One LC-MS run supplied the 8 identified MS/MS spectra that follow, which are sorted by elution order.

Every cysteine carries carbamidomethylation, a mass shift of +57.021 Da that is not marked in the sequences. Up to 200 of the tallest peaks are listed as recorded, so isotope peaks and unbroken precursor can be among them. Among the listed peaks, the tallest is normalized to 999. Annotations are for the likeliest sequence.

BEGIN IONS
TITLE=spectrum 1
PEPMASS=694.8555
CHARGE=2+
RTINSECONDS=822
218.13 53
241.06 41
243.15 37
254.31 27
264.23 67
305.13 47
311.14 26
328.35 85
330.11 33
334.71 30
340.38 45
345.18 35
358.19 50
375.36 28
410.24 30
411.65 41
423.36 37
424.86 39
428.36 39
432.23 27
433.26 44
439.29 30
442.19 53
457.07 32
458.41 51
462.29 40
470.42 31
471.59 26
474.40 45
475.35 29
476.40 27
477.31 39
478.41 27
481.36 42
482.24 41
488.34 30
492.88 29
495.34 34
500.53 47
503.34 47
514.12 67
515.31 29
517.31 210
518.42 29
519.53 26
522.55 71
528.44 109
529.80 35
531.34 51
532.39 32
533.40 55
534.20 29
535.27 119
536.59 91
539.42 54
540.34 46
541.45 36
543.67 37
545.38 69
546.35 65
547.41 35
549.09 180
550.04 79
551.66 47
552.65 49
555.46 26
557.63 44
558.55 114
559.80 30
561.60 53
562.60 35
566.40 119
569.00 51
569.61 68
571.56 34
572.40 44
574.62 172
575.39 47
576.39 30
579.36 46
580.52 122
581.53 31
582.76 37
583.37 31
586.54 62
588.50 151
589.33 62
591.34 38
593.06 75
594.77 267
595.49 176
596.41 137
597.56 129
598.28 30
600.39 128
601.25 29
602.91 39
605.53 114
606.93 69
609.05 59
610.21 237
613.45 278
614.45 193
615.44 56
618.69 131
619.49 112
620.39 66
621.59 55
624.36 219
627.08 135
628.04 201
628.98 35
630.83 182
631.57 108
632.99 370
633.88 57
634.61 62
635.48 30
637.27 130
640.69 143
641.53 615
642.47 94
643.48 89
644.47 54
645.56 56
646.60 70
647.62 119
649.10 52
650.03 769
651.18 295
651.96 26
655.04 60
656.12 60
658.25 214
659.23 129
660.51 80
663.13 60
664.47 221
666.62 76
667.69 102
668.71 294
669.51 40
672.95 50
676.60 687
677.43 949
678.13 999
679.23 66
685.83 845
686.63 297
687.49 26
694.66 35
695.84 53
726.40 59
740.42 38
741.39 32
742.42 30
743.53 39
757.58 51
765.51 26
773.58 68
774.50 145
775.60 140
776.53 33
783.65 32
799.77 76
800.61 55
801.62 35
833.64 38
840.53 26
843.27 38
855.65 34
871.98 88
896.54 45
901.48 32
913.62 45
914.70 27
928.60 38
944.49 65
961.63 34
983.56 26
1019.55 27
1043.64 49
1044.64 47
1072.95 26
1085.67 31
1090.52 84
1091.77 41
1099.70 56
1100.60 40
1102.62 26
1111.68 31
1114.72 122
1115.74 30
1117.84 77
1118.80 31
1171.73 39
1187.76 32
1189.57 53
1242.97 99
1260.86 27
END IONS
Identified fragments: y9+ (1090.52), y10+ (1189.57), y10++ (595.49), y11++ (630.83), y3-H2O+ (328.35), b4-H2O+ (410.24), a5+ (528.44), p-H2O++ (685.83)
Best candidate: KAVEQEENDAKK
Estimated confidence: 90%
Mods: none
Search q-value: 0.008

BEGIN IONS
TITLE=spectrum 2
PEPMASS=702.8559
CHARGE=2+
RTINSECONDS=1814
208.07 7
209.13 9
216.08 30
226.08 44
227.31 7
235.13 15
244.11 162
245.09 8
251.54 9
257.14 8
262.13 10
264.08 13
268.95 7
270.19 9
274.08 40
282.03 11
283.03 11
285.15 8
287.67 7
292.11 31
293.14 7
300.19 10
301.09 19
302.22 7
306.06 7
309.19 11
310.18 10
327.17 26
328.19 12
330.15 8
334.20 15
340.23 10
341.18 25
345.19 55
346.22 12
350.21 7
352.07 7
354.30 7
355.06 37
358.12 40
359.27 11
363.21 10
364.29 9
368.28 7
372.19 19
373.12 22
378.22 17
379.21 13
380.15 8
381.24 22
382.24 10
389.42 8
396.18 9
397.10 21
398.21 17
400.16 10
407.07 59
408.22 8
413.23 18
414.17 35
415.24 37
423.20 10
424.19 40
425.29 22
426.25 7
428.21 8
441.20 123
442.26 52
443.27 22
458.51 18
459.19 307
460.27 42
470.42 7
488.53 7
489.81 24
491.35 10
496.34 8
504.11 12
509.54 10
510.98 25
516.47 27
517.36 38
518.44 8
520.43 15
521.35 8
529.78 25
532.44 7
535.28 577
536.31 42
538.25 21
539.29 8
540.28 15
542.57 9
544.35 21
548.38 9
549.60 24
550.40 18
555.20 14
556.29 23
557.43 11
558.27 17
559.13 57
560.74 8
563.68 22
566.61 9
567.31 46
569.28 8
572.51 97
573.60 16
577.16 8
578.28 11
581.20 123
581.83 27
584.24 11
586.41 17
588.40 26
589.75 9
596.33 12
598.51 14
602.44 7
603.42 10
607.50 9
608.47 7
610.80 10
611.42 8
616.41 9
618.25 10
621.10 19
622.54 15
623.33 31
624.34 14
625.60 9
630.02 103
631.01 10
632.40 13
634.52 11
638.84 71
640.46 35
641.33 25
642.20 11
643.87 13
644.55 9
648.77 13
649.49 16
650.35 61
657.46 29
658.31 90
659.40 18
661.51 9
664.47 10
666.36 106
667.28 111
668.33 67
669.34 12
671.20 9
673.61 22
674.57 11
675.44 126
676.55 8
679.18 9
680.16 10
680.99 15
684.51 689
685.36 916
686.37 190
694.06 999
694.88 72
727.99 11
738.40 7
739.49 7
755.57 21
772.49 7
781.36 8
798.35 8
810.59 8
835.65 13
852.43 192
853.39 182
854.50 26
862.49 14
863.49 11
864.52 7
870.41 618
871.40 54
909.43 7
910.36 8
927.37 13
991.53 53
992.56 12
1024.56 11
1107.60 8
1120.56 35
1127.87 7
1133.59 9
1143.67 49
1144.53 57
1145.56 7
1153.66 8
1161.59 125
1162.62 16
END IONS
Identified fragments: y2+ (244.11), y3+ (381.24), y5+ (535.28), y6+ (650.35), y9+ (991.53), y10+ (1120.56), y11++ (638.84), b3+ (414.17), b7+ (870.41), b10+ (1161.59), b10++ (581.20), y2-H2O+ (226.08), y5-H2O+ (517.36), b3-NH3+ (397.10), b7-H2O+ (852.43), b10-NH3+ (1144.53), b10-H2O++ (572.51), b11++ or y11-H2O++ (630.02), p-H2O++ (694.06), y5-H2O+ 13C (518.44), y5+ 13C (536.31), b7+ 13C (871.40), y9+ 13C (992.56), b10-NH3+ 13C (1145.56), b10+ 13C (1162.62)
Best candidate: QREPLMDGPHPK
Estimated confidence: 99%
Mods: none
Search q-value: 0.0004

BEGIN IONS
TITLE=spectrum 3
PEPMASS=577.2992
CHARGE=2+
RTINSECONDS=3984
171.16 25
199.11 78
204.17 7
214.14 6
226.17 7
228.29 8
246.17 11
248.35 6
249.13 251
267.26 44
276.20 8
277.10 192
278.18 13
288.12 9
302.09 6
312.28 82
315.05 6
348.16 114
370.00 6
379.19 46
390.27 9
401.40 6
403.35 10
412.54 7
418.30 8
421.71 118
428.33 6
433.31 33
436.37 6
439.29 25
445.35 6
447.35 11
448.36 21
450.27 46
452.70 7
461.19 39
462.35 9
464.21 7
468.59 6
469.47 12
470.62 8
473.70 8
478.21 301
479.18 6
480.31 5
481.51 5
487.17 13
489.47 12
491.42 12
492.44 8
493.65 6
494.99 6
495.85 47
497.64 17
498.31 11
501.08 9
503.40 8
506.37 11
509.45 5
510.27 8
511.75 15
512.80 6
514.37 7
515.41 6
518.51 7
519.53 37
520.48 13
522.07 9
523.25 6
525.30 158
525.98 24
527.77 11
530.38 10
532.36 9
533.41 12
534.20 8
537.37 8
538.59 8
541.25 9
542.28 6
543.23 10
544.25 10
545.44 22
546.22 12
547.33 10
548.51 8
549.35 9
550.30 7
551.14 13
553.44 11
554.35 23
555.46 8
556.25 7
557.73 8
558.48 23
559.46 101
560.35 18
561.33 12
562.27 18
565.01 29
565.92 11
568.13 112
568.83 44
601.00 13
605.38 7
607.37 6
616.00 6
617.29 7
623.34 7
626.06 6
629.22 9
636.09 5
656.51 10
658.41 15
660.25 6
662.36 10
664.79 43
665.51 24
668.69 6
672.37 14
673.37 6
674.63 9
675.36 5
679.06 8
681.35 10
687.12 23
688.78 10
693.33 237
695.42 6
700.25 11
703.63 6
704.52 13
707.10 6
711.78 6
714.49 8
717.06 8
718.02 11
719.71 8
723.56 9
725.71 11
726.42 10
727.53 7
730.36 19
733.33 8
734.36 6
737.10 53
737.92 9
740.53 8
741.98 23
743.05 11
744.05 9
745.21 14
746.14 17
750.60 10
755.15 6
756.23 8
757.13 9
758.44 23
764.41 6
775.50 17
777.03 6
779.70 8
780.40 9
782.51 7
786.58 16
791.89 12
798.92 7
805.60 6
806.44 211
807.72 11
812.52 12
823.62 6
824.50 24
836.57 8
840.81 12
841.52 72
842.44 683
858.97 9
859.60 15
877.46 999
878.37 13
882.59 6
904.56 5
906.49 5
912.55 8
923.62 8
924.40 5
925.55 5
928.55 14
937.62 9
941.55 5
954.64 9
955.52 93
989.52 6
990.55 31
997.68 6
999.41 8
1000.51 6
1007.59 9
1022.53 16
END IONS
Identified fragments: y3+ (379.19), y4+ (450.27), y6+ (693.33), y7+ (806.44), y8+ (877.46), y8++ (439.29), y9++ (495.85), b2+ (277.10), b3+ (348.16), b4+ (461.19), b7-NH3+ (758.44), a2+ (249.13), p-H2O++ (568.13), b4+ 13C (462.35), y8+ 13C (878.37)
Best candidate: YLALNEATMK
Estimated confidence: 99%
Mods: none
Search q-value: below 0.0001

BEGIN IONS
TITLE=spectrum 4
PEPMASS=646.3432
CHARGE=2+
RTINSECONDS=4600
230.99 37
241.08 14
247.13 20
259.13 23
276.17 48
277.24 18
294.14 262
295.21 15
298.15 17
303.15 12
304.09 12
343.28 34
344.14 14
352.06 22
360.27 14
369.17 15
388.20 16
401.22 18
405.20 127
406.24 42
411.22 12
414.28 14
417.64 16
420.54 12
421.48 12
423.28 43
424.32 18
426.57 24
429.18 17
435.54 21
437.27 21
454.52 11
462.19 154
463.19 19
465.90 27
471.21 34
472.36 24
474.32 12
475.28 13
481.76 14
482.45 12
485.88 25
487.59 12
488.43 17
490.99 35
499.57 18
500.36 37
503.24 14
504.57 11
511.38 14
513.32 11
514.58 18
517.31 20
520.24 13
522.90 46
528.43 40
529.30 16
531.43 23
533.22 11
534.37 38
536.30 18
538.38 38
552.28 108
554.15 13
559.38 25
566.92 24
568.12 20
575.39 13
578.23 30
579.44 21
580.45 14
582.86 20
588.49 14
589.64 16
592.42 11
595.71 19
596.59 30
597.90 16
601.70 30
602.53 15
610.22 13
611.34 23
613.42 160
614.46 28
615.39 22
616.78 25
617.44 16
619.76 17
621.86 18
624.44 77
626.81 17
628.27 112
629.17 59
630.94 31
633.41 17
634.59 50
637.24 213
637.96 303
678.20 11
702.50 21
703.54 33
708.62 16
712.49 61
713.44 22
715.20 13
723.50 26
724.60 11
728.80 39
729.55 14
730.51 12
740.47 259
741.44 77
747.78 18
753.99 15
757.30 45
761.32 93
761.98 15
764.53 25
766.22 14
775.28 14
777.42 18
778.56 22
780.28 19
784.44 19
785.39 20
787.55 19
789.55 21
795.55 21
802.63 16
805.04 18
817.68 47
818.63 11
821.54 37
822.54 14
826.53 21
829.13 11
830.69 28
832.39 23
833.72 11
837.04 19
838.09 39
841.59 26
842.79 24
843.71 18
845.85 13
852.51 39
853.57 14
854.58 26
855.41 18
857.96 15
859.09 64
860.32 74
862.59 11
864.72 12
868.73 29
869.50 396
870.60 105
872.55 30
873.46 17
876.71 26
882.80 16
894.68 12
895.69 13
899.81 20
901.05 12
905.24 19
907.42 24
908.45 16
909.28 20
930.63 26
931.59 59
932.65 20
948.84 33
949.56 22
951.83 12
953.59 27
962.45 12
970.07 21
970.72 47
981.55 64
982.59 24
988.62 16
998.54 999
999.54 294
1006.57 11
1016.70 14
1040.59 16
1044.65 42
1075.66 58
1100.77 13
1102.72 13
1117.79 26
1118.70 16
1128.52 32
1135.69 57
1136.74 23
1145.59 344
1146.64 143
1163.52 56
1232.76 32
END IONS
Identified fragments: y2+ (294.14), y3+ (423.28), y4+ (552.28), y6+ (764.53), y7+ (821.54), y8+ (949.56), y9+ (1135.69), b2+ (343.28), b3+ (471.21), b6+ (740.47), b7+ (869.50), b8+ (998.54), b9+ (1145.59), y2-H2O+ (276.17), y3-H2O+ (405.20), y8-H2O+ (931.59), b5-NH3+ (624.44), b6-NH3+ (723.50), b7-NH3+ (852.51), b8-NH3+ (981.55), b9-NH3+ (1128.52), a5+ (613.42), p-H2O++ (637.24), b6-NH3+ 13C (724.60), b6+ 13C (741.44), y7+ 13C (822.54), b7-NH3+ 13C (853.57), b7+ 13C (870.60), y8-H2O+ 13C (932.65), b8-NH3+ 13C (982.59), b8+ 13C (999.54), y9+ 13C (1136.74), b9+ 13C (1146.64)
Best candidate: RWQGLVEEFK
Estimated confidence: 99%
Mods: none
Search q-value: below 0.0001

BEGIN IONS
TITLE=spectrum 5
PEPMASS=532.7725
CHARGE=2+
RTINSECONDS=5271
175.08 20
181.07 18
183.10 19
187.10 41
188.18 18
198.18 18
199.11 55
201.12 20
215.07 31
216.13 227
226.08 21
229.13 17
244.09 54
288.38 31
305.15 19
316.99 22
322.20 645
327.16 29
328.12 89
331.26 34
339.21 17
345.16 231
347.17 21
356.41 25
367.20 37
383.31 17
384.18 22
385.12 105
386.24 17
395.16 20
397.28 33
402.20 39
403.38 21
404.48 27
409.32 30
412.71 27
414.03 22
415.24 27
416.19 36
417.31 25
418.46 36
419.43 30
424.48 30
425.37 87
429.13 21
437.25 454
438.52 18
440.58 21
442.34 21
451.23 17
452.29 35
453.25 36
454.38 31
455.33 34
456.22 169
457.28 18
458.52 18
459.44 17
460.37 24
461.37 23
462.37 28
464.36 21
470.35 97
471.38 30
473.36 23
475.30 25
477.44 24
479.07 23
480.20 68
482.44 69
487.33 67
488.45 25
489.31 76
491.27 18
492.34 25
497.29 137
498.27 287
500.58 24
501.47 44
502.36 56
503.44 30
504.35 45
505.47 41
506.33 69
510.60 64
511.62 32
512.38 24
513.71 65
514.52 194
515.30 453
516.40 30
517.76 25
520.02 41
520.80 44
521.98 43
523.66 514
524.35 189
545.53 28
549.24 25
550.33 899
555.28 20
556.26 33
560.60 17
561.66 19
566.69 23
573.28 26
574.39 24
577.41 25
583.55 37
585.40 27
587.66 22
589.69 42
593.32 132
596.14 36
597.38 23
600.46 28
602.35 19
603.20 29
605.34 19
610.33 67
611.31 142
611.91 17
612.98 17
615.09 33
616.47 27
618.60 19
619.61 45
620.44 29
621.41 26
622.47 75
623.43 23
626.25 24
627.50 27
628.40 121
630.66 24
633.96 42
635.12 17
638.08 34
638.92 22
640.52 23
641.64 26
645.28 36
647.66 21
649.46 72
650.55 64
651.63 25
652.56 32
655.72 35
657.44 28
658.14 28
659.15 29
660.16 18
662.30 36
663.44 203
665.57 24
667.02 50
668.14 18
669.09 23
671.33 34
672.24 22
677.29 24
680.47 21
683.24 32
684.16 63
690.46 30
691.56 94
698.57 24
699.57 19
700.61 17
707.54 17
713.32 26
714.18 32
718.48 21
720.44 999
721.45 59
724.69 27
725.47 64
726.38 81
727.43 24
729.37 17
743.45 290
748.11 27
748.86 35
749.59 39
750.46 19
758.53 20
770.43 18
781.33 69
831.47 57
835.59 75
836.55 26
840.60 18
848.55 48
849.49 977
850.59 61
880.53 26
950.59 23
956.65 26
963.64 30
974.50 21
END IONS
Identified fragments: y2+ (322.20), y3+ (437.25), y4+ (550.33), y5+ (663.44), y6+ (720.44), y7+ (849.49), y7++ (425.37), b2+ (216.13), b3+ (345.16), b4+ (402.20), b5+ (515.30), b6+ (628.40), b7+ (743.45), y7-H2O+ (831.47), b2-NH3+ (199.11), b3-H2O+ (327.16), b3-NH3+ (328.12), b4-H2O+ (384.18), b4-NH3+ (385.12), b5-H2O+ (497.29), b5-NH3+ (498.27), b6-H2O+ (610.33), b6-NH3+ (611.31), b7-NH3+ (726.38), p-H2O++ (523.66), b4-NH3+ 13C (386.24), b5+ 13C (516.40), y6+ 13C (721.45), b7-NH3+ 13C (727.43), y7+ 13C (850.59)
Best candidate: TNEGLLDFR
Estimated confidence: 99%
Mods: none
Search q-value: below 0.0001

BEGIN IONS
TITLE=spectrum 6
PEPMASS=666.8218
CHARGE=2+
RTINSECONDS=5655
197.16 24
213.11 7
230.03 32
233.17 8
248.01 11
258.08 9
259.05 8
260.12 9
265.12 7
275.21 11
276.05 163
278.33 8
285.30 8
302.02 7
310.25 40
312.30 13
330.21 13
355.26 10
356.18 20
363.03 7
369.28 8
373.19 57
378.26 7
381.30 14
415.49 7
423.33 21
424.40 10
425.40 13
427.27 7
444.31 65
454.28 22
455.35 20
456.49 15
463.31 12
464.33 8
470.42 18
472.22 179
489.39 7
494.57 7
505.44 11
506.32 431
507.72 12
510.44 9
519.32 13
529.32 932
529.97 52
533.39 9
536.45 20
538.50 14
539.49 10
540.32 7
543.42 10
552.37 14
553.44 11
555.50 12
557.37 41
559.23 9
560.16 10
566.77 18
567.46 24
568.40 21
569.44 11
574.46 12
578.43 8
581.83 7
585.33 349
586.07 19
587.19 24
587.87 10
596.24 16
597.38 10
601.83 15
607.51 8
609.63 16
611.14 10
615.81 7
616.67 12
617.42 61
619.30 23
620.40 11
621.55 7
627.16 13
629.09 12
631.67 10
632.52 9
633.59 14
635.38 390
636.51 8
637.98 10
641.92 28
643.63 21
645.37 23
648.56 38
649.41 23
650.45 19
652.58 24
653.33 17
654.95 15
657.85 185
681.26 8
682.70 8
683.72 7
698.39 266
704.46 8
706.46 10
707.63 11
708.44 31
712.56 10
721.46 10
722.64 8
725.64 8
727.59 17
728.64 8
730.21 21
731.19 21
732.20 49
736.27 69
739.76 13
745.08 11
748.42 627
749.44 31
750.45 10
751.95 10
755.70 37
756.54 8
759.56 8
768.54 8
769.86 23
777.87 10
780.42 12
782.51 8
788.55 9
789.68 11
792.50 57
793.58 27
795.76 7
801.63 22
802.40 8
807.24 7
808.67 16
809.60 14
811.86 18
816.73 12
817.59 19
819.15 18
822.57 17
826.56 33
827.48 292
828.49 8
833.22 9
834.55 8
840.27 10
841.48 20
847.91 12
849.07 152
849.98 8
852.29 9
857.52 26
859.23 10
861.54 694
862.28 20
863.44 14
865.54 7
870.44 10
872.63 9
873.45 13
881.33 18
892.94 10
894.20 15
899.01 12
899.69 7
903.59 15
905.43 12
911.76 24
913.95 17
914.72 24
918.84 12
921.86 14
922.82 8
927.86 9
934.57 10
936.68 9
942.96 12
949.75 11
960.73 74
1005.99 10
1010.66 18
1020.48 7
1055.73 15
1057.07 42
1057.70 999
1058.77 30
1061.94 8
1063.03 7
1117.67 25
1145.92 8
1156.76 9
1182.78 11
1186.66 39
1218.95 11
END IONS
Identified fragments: y4+ (506.32), y5+ (635.38), y6+ (748.42), y7+ (861.54), y8+ (960.73), y9+ (1057.70), y9++ (529.32), b2+ (276.05), b3+ (373.19), b4+ (472.22), b5+ (585.33), b6+ (698.39), b7+ (827.48), b10+ (1186.66), y5-H2O+ (617.42), b4-H2O+ (454.28), b5-H2O+ (567.46), a4+ (444.31), a5+ (557.37), p-H2O++ (657.85), y5+ 13C (636.51), y6+ 13C (749.44), b7+ 13C (828.49), y9+ 13C (1058.77)
Best candidate: CDPVILEPMMK
Estimated confidence: 99%
Mods: only the fixed ones
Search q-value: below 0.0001

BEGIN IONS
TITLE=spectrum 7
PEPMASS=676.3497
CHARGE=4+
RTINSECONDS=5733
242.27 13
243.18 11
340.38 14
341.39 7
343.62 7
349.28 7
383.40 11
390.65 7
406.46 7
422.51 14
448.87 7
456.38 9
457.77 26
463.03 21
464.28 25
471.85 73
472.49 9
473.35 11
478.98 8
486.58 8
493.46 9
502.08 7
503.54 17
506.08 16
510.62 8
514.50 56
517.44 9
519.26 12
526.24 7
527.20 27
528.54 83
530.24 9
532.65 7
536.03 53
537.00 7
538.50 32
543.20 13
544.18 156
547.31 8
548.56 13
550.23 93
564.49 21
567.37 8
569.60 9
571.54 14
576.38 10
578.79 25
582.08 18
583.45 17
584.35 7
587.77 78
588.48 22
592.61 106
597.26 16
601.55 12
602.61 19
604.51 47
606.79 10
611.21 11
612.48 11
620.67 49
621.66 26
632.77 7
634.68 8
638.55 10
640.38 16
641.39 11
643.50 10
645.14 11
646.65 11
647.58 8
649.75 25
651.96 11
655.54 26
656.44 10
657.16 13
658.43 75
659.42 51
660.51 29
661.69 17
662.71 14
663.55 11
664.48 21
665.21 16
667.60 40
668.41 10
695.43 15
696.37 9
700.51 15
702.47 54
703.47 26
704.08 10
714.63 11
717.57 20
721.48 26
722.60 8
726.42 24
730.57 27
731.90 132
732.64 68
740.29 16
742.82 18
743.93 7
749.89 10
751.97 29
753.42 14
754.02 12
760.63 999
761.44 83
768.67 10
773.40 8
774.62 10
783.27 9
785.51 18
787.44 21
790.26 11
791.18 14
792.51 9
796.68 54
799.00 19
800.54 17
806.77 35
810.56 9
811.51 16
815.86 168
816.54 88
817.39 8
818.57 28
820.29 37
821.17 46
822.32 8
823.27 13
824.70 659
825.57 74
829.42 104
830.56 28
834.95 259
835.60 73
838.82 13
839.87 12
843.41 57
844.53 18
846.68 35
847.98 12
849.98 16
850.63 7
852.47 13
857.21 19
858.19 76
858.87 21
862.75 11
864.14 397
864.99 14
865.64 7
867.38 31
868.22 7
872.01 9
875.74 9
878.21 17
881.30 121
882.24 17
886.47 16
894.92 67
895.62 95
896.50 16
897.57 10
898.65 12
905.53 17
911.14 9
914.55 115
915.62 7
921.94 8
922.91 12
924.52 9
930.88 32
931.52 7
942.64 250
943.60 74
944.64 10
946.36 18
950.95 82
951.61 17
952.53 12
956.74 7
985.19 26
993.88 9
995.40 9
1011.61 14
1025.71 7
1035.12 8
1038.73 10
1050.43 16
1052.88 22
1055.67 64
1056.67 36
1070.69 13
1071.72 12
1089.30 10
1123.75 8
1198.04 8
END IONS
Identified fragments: y6+ (717.57), y7+ (818.57), y13++ (731.90), y14++ (760.63), y15++ (824.70), y15+++ (550.23), y16++ (881.30), y22+++ (834.95), y23+++ (864.14), b7+ (843.41), b8+ (942.64), b9+ (1055.67), b9++ (528.54), b10++ (592.61), y15-H2O+++ (544.18), a8+ (914.55), y15-NH3++ or y15-H2O++ (815.86), b7+ 13C (844.53), b8+ 13C (943.60), b9+ 13C (1056.67)
Best candidate: ISDERIEVIQGGSDRNDTIMNIVK
Estimated confidence: 99%
Mods: none
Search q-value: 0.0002

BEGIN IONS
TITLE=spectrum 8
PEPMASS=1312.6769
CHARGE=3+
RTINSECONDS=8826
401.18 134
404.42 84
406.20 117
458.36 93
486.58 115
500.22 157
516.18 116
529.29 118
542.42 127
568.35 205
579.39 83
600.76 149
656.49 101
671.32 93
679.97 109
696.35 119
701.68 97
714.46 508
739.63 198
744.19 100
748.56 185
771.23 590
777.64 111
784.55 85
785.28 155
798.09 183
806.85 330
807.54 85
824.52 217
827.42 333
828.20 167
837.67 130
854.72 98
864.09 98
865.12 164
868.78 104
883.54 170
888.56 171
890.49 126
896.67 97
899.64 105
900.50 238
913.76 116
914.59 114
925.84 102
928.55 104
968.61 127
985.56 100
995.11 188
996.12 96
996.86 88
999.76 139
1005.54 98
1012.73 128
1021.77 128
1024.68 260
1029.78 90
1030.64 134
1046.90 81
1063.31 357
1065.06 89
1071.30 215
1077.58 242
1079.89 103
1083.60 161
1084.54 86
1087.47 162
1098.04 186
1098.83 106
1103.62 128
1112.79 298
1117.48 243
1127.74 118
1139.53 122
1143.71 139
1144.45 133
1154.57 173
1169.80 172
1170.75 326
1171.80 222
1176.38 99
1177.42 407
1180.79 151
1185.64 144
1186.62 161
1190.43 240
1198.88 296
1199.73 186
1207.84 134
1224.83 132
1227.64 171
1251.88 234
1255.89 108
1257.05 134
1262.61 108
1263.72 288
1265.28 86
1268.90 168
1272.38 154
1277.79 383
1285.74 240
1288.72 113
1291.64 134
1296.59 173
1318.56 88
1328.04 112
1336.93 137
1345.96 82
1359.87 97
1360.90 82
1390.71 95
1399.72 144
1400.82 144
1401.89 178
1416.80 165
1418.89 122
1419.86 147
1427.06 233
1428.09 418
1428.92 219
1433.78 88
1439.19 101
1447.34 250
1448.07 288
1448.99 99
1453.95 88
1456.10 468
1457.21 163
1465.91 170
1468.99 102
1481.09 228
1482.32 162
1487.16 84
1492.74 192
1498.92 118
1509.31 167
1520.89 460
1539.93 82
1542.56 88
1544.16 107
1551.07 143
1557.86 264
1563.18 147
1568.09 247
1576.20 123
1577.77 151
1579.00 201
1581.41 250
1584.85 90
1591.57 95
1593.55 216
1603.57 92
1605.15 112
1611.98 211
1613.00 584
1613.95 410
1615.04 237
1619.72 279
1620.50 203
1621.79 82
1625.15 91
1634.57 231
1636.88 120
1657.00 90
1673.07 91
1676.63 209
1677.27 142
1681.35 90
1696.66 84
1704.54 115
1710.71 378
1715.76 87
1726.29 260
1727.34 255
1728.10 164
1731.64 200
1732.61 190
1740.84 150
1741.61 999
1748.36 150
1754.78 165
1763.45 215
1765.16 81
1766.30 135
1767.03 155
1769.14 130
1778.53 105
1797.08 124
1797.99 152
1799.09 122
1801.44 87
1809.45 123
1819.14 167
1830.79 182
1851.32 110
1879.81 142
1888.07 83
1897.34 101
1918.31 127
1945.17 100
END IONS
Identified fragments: y4+ (458.36), y8+ (888.56), y10+ (1112.79), y11+ (1169.80), y12+ (1268.90), y15+ (1611.98), y15++ (806.85), y17+ (1797.08), y19++ (1029.78), y23++ (1255.89), y27++ (1456.10), y33++ (1819.14), b7+ (784.55), b11+ (1198.88), b13+ (1427.06), b14+ (1539.93), b15++ (827.42), b16+ (1766.30), b11+ 13C (1199.73), y17+ 13C (1797.99)
Best candidate: DALLEELNKGDLDLIILNFANPDMVGHSGMLEPTIK
Estimated confidence: 90%
Mods: none
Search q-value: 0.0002

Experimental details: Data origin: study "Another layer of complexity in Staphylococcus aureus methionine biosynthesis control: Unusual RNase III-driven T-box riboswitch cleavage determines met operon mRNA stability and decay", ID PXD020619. The sample was prepared from Staphylococcus aureus subsp. aureus str. Newman. The digestion used trypsin. The experiment used CID for fragmentation. Fragments were measured at unit resolution, so match them within 0.5 m/z.